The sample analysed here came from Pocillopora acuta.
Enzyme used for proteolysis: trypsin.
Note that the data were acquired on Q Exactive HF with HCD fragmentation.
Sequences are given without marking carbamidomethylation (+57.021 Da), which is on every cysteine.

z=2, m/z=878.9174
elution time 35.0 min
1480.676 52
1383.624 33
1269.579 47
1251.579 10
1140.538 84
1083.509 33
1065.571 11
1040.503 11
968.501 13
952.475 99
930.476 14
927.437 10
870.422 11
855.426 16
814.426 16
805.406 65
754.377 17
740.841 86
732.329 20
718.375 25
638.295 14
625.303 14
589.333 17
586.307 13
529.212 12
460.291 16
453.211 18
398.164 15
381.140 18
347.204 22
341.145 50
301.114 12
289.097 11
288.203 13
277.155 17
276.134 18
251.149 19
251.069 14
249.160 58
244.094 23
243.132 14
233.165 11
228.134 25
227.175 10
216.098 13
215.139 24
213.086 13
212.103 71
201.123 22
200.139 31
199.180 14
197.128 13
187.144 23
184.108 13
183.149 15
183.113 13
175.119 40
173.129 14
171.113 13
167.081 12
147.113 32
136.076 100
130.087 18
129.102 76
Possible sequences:
  YLPNEGMFSEEITAR, high
Formula: C77H117N19O26S | Error: +3.7 ppm | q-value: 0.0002 | Protein match: Uncharacterized protein (PMEA_00006604, A0AAU9WK92) | Location: 550-564 | Measured neutral mass: 1755.820 Da
Matched peaks:
1480.676 52 (y_13)
1383.624 33 (y_12)
1269.579 47 (y_11)
1251.579 10 (y_11-H2O)
1140.538 84 (y_10)
1083.509 33 (y_9)
1065.571 11 (?)
1040.503 11 (?)
968.501 13 (?)
952.475 99 (y_8)
930.476 14 (?)
927.437 10 (?)
870.422 11 (?)
855.426 16 (?)
814.426 16 (?)
805.406 65 (y_7)
754.377 17 (?)
740.841 86 (y_13^2)
732.329 20 (y_13-NH3^2)
718.375 25 (y_6)
638.295 14 (?)
625.303 14 (?)
589.333 17 (y_5)
586.307 13 (?)
529.212 12 (int PNEGM)
460.291 16 (y_4)
453.211 18 (?)
398.164 15 (?)
381.140 18 (?)
347.204 22 (y_3)
341.145 50 (int PNE)
301.114 12 (int NEG)
289.097 11 (?)
288.203 13 (?)
277.155 17 (b_2)
276.134 18 (?)
251.149 19 (?)
251.069 14 (?)
249.160 58 (a_2)
244.094 23 (int NE)
243.132 14 (int EI)
233.165 11 (?)
228.134 25 (?)
227.175 10 (?)
216.098 13 (int NE-CO)
215.139 24 (int IT)
213.086 13 (?)
212.103 71 (int PN)
201.123 22 (?)
200.139 31 (?)
199.180 14 (?)
197.128 13 (int IT-H2O)
187.144 23 (int IT-CO)
184.108 13 (int PN-CO)
183.149 15 (?)
183.113 13 (?)
175.119 40 (y_1)
173.129 14 (?)
171.113 13 (?)
167.081 12 (?)
147.113 32 (?)
136.076 100 (immonium Y)
130.087 18 (?)
129.102 76 (?)